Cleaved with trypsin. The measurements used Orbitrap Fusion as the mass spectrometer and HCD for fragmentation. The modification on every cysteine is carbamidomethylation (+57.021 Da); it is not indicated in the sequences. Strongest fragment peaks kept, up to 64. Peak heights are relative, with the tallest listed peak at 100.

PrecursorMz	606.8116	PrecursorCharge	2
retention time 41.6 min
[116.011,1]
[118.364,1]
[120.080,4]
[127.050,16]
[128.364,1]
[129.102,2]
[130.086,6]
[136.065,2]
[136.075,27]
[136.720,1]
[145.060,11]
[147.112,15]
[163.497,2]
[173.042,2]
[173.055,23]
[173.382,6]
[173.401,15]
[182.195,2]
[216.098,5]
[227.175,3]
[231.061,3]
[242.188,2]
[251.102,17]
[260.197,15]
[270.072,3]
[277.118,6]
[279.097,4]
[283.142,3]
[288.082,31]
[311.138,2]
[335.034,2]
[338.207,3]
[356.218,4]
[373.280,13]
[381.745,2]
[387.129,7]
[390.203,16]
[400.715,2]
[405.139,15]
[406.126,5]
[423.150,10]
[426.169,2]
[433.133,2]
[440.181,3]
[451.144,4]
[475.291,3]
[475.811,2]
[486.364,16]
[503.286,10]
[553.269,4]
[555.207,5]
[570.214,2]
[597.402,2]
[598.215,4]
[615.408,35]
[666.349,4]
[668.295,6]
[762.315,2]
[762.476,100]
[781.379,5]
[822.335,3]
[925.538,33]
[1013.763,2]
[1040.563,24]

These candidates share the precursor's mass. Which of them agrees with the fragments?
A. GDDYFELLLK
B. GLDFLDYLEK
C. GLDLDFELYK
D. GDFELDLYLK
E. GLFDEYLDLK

The answer is A, GDDYFELLLK.

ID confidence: 0.99
Matched peaks: imm. F = 120.080, y1-H2O = 129.102, y1-NH3 = 130.086, imm. Y = 136.075, a2 = 145.060, y1 = 147.112, b2 = 173.055, internal-LL = 227.175, internal-DD = 231.061, y2-H2O = 242.188, internal-DY-CO = 251.102, y2 = 260.197, b3-H2O = 270.072, internal-FE = 277.118, internal-DY = 279.097, internal-YF-CO = 283.142, b3 = 288.082, internal-YF = 311.138, internal-ELL-H2O = 338.207, internal-ELL = 356.218, y3 = 373.280, y6²⁺ = 381.745, internal-FEL = 390.203, a4 = 423.150, b4-H2O = 433.133, internal-YFE = 440.181, b4 = 451.144, y4 = 486.364, internal-FELL = 503.286, internal-DYFE = 555.207, a5 = 570.214, y5-H2O = 597.402, b5 = 598.215, y5 = 615.408, y6 = 762.476, b7-H2O = 822.335, y7 = 925.538, y8 = 1040.563